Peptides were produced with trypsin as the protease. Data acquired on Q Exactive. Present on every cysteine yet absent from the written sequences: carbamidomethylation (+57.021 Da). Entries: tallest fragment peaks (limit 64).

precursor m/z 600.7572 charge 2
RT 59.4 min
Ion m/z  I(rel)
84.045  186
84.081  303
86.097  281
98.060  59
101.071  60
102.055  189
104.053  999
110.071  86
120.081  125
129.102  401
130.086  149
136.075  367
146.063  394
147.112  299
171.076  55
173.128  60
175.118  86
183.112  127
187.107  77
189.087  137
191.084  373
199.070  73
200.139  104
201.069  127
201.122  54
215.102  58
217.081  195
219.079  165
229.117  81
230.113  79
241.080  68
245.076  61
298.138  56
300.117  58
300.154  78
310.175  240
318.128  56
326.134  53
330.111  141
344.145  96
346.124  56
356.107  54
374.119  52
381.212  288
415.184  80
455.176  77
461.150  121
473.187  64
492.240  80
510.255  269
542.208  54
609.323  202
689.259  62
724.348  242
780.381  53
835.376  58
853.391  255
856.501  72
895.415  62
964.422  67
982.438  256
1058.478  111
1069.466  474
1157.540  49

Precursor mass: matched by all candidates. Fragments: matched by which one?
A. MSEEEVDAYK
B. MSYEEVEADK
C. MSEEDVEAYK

C, namely MSEEDVEAYK. Series b and y, matched ions: 8 for A, 4 for B and 10 for C.

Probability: 99%
Matched peaks: imm E-H2O at 84.045; imm K-NH3 at 84.081; imm E at 102.055; imm M at 104.053; y1-H2O at 129.102; y1-NH3 at 130.086; imm Y at 136.075; y1 at 147.112; internal DV-CO at 187.107; internal SE-CO at 189.087; a2 at 191.084; internal SE-H2O at 199.070; b2-H2O at 201.069; internal VE-CO at 201.122; internal DV at 215.102; internal SE at 217.081; b2 at 219.079; internal VE at 229.117; internal ED at 245.076; internal VEA at 300.154; y2 at 310.175; internal EDV-H2O at 326.134; b3-H2O at 330.111; internal EDV at 344.145; internal SEE at 346.124; internal EED-H2O at 356.107; internal EED at 374.119; y3 at 381.212; internal DVEA at 415.184; internal SEED at 461.150; internal EEDV at 473.187; y4-H2O at 492.240; y4 at 510.255; y5 at 609.323; y6 at 724.348; y7-H2O at 835.376; y7 at 853.391; y8-H2O at 964.422; y8 at 982.438; y9 at 1069.466